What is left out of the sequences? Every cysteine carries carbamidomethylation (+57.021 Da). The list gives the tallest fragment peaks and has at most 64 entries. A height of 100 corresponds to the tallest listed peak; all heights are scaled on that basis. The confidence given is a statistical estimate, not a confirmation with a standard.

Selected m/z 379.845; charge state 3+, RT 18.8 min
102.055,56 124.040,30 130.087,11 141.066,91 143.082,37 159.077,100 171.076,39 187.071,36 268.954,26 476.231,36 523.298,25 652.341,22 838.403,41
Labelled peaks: b2-H2O = 171.076
ID: TSQQNVYNPS - about even
Precursor neutral mass: 1136.513 Da

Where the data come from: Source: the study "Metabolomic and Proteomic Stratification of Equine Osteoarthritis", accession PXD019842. Species of origin: Equus caballus. The sample: material: synovial fluid; extract: ProteoMiner depleted. The protease used was trypsin. Which instrument? Q Exactive.